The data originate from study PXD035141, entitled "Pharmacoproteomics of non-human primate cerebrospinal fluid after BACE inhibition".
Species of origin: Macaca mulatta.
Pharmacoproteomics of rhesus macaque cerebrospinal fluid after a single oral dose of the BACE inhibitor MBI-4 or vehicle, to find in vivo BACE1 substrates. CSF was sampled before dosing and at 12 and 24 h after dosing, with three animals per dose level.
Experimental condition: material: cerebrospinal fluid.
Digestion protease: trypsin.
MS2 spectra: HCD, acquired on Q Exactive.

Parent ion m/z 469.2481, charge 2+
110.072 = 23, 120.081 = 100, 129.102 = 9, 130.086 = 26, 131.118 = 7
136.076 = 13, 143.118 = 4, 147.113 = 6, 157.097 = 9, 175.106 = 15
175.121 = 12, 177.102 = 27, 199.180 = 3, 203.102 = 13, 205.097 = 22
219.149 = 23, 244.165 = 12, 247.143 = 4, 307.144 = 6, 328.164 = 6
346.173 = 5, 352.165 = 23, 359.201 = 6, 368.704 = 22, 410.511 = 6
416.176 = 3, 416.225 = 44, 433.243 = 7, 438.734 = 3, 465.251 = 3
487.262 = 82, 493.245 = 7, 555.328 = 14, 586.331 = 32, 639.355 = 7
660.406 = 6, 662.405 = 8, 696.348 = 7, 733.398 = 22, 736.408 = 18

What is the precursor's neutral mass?
It is 936.482 Da, since (m/z − 1.00728) × 2 gives that value.

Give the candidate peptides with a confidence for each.
GFFVAGPSR
Chance of being right: 99%

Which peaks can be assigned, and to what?
F immonium: 120.081
y1: 175.121
a2: 177.102
b2: 205.097
int(FV-CO): 219.149
int(FV): 247.143
b3: 352.165
y3: 359.201
y4: 416.225
int(FFVA): 465.251
y5: 487.262
y6: 586.331
y7: 733.398

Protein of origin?
Complement component C6 (C6, F7HG52), residues 763 to 771; it is shared, with other genes numbering 1.